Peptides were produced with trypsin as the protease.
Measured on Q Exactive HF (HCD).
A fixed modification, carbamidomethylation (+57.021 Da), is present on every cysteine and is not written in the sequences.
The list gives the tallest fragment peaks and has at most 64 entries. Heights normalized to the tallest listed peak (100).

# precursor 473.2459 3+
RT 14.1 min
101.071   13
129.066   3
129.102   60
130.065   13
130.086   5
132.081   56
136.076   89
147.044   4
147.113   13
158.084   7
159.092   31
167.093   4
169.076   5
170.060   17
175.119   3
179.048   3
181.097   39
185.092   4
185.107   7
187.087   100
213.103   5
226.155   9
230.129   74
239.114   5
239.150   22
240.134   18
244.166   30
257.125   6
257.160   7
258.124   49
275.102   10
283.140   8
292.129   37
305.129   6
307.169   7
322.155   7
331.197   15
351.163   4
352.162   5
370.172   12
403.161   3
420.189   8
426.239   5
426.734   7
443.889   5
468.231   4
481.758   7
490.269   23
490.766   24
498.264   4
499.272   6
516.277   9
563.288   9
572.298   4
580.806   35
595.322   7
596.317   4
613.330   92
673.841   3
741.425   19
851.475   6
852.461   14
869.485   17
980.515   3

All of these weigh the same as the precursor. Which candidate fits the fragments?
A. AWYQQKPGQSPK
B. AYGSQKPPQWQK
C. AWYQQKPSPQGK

A. In terms of matched b and y ions, the counts are 13 for A, 3 for B and 10 for C.

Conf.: confident, 99%
Ion assignments:
101.071 → imm Q
129.102 → y1-18
130.086 → y1-17
136.076 → imm Y
147.113 → y1
159.092 → imm W
185.092 → internal SP
226.155 → y2-18
230.129 → y4^2+
244.166 → y2
257.125 → internal QQ
257.160 → internal QK
258.124 → b2
283.140 → internal PGQ
292.129 → internal YQ
307.169 → y6^2+
331.197 → y3
370.172 → internal PGQS
420.189 → internal YQQ
426.239 → y8-18^2+
426.734 → y8-17^2+
490.269 → y9-18^2+
490.766 → y9-17^2+
498.264 → y5-18
499.272 → y9^2+
516.277 → y5
572.298 → y10-17^2+
580.806 → y10^2+
595.322 → y6-18
613.330 → y6
673.841 → y11^2+
741.425 → y7
851.475 → y8-18
852.461 → y8-17
869.485 → y8
980.515 → y9-17